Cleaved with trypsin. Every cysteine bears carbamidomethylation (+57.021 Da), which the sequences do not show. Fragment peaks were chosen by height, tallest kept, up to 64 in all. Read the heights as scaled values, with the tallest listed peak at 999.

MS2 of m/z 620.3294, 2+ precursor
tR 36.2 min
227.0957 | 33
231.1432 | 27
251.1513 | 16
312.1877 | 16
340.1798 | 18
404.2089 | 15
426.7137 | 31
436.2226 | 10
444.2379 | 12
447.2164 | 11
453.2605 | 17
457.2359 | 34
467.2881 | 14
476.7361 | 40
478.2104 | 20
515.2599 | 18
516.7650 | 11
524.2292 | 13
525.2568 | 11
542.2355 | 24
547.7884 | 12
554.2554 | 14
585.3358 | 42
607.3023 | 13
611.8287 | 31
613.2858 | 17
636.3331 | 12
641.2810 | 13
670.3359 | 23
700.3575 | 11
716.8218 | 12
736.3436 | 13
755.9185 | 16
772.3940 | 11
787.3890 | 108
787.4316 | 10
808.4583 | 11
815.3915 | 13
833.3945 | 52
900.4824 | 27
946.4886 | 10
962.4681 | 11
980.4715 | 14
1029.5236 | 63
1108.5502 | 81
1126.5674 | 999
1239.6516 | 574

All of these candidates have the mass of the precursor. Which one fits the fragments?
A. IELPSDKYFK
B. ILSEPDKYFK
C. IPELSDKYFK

Option C, IPELSDKYFK. b and y ion matches: 6 for A, 5 for B and 9 for C.

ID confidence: 99%
Peaks accounted for: 312.19 is a(3); 340.18 is b(3); 444.24 is internal LSDK; 453.26 is b(4); 457.24 is y(3); 515.26 is y(8)²⁺; 554.26 is internal DKYF; 585.34 is y(4); 611.83 is precursor-NH3²⁺; 670.34 is internal PELSDK; 700.36 is y(5); 787.39 is y(6); 900.48 is y(7); 946.49 is b(8); 1029.52 is y(8); 1108.55 is y(9)-H2O; 1126.57 is y(9); 1239.65 is precursor